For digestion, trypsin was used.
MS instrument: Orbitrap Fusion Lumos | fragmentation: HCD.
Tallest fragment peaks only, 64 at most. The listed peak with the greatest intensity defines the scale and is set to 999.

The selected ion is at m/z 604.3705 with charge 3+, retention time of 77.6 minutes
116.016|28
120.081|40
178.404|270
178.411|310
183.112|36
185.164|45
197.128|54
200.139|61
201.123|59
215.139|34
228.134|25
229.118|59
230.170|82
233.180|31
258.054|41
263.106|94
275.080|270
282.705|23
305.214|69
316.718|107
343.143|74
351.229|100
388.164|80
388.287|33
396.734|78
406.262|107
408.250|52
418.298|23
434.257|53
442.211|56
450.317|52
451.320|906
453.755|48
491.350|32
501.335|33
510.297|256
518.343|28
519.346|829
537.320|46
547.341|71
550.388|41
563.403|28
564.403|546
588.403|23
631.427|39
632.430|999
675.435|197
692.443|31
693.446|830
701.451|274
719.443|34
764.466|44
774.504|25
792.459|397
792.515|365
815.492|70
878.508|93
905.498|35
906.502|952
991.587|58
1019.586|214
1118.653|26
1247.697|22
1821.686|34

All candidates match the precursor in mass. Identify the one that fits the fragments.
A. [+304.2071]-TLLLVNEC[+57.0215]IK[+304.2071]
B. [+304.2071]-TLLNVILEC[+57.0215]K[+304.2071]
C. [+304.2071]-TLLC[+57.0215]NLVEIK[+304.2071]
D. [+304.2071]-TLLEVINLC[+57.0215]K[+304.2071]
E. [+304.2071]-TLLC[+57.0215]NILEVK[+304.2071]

C. Looking at matched b and y ions, we get 7 for A, 4 for B, 13 for C, 4 for D and 9 for E.

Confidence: 99%
Assignments: y1+ +K[+304.2071] 451.320, y2+ +I 564.403, y2++ 282.705, y3+ +E 693.446, y4+ +V 792.515, b1+ +[+304.2071]-T 406.262, b2+ +L 519.346, b3+ +L 632.430, b4+ +C[+57.0215] 792.459, b5+ +N 906.502, b6+ +L 1019.586, b7+ +V 1118.653, b8+ +E 1247.697, y3-H2O+ 675.435, y4-H2O+ 774.504, b2-H2O+ 501.335, a2+ 491.350, a4+ 764.466, a5+ 878.508, a6+ 991.587, NL-CO internal 200.139, VE-CO internal 201.123, NL internal 228.134, VE internal 229.118, C[+57.0215]N internal 275.080, LC[+57.0215]N internal 388.164, whole tag 305.214